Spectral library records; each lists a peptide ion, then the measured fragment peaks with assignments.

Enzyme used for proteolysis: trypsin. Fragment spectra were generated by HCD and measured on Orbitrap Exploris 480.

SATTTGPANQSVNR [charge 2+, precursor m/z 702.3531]
	m/z 138.08 (53)
	m/z 159.08 (113) "b2"
	m/z 175.12 (111) "y1"
	m/z 185.09 (87)
	m/z 242.12 (193) "b3-H2O"
	m/z 260.13 (100) "b3"
	m/z 289.16 (58) "y2"
	m/z 325.15 (109)
	m/z 343.16 (224) "b4-H2O"
	m/z 388.23 (62) "y3"
	m/z 426.20 (93)
	m/z 443.23 (153) "y8++"
	m/z 444.21 (68) "b5-H2O"
	m/z 471.75 (114) "y9++"
	m/z 475.26 (133) "y4"
	m/z 483.22 (117)
	m/z 522.27 (62) "y10++"
	m/z 551.25 (103)
	m/z 554.78 (77)
	m/z 603.32 (72) "y5"
	m/z 671.32 (66)
	m/z 684.35 (112)
	m/z 717.37 (102) "y6"
	m/z 885.46 (686) "y8"
	m/z 942.48 (1000) "y9"
	m/z 942.71 (53)
	m/z 1043.53 (498) "y10"
	m/z 1059.59 (58)
	m/z 1144.59 (175) "y11"
Match probability: 0.99

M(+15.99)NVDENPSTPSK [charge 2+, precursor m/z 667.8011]
	m/z 101.07 (48)
	m/z 129.10 (139) "y1-H2O"
	m/z 147.11 (91) "y1"
	m/z 198.09 (124) "b2-CH4SO"
	m/z 217.07 (219)
	m/z 234.15 (97) "y2"
	m/z 241.13 (54)
	m/z 245.06 (59) "b2-NH3"
	m/z 252.10 (45)
	m/z 262.09 (548) "b2"
	m/z 297.16 (134) "b3-CH4SO"
	m/z 313.19 (79) "y3-H2O"
	m/z 316.13 (54)
	m/z 331.20 (1000) "y3"
	m/z 333.16 (71) "a3"
	m/z 361.16 (484) "b3"
	m/z 432.25 (182) "y4"
	m/z 459.15 (69) "b4-NH3"
	m/z 467.22 (78)
	m/z 476.18 (124) "b4"
	m/z 516.73 (70)
	m/z 519.28 (52) "y5"
	m/z 540.27 (64)
	m/z 581.29 (47)
	m/z 595.31 (76)
	m/z 605.23 (52) "b5"
	m/z 616.33 (610) "y6"
	m/z 635.80 (85) "parent-CH4SO++"
	m/z 650.29 (66)
	m/z 658.78 (73)
	m/z 659.29 (154) "parent-NH3++"
	m/z 702.25 (78) "b6-NH3"
	m/z 719.27 (78) "b6"
	m/z 730.38 (278) "y7"
	m/z 731.37 (64)
	m/z 859.42 (209) "y8"
	m/z 974.45 (897) "y9"
	m/z 1073.52 (323) "y10"
	m/z 1187.56 (116) "y11"
	m/z 1198.53 (104)
Match probability: 0.99

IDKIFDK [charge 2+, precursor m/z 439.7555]
	m/z 129.10 (493) "y1-H2O"
	m/z 130.09 (138) "y1-NH3"
	m/z 136.08 (21)
	m/z 147.11 (228) "y1"
	m/z 157.13 (19)
	m/z 183.11 (59)
	m/z 201.12 (170) "a2"
	m/z 226.12 (102)
	m/z 226.16 (20)
	m/z 229.12 (149) "b2"
	m/z 244.13 (153) "y2-H2O"
	m/z 261.16 (19) "IF internal"
	m/z 262.14 (171) "y2"
	m/z 317.19 (81) "y5-NH3++"
	m/z 325.70 (109) "y5++"
	m/z 339.20 (63) "b3-H2O"
	m/z 357.21 (118) "b3"
	m/z 374.70 (28) "y6-NH3++"
	m/z 376.19 (20) "IFD internal"
	m/z 383.21 (183) "y6++"
	m/z 389.26 (23) "KIF internal"
	m/z 391.20 (40) "y3-H2O"
	m/z 409.21 (423) "y3"
	m/z 430.75 (54) "parent-H2O++"
	m/z 431.25 (36)
	m/z 452.29 (33) "b4-H2O"
	m/z 470.30 (89) "b4"
	m/z 476.29 (35)
	m/z 504.28 (147) "y4-H2O"
	m/z 522.30 (377) "y4"
	m/z 532.27 (22)
	m/z 617.37 (20) "b5"
	m/z 619.31 (153)
	m/z 632.38 (32) "y5-H2O"
	m/z 637.32 (34)
	m/z 650.39 (418) "y5"
	m/z 732.40 (47) "b6"
	m/z 747.41 (105) "y6-H2O"
	m/z 765.42 (1000) "y6"
	m/z 851.37 (30)
Match probability: 0.99